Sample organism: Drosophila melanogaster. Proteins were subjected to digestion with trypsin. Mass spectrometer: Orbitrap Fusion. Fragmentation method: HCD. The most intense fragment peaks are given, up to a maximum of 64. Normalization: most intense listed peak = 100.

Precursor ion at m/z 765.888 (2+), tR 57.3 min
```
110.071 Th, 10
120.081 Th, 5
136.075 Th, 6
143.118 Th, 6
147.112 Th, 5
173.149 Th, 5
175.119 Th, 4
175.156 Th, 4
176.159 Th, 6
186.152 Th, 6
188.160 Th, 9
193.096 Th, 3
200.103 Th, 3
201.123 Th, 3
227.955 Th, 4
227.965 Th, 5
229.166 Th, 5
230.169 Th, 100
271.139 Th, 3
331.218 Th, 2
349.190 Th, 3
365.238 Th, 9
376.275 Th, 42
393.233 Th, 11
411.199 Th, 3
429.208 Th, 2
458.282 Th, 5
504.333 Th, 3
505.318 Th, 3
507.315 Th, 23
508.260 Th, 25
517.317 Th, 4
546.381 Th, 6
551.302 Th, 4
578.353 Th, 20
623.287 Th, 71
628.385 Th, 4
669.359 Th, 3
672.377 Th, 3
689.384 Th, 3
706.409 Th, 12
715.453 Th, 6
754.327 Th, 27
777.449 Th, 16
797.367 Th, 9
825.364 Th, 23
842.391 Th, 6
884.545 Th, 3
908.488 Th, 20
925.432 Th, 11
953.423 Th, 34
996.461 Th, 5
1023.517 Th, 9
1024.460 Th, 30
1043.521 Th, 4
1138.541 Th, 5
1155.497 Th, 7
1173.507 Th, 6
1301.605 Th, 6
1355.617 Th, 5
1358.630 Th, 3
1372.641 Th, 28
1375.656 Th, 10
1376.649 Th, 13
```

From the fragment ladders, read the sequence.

Precursor m/z 765.888 at 2+ works out to 1529.761 Da neutral mass.

The y series goes from the C-terminus, and its starting value is water plus a proton (19.018):
y1 376.275: +357.257 = K(+229.16)
y2 507.315: +131.040 = M
y3 578.353: +71.038 = A
y4 706.409: +128.056 = Q
y5 777.449: +71.040 = A
y6 908.488: +131.039 = M
y7 1023.517: +115.029 = D
y8 1138.541: +115.024 = D
Delta (MH+ - last y): 392.23 = Y with the terminal +229.16

b ladder from the N-terminus, baseline proton = 1.007:
b1 393.233: +392.226 = Y with the terminal +229.16
b2 508.260: +115.027 = D
b3 623.287: +115.027 = D
b4 754.327: +131.040 = M
b5 825.364: +71.037 = A
b6 953.423: +128.059 = Q
b7 1024.460: +71.037 = A
b8 1155.497: +131.037 = M
Subtracting water and the last b ion from MH+: 357.26 = K(+229.16)

Assigned peptide [TMT6plex]-YDDMAQAMK[TMT6plex], theoretical mass 1529.762 Da.

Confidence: 99%
Peak annotations:
  230.169 tag ion
  623.287 b3+
  376.275 y1+
  953.423 b6+
  1024.460 b7+
  754.327 b4+
  508.260 b2+
  507.315 y2+
  825.364 b5+
  578.353 y3+
  908.488 y6+
  777.449 y5+
  706.409 y4+
  925.432 a6+
  393.233 b1+
  1023.517 y7+
  365.238 a1+
  797.367 a5+
  1155.497 b8+
  136.075 Imm-Y
  1138.541 y8+
  996.461 a7+
  200.103 int(AQ)
  271.139 int(AQA)
  689.384 y4-NH3+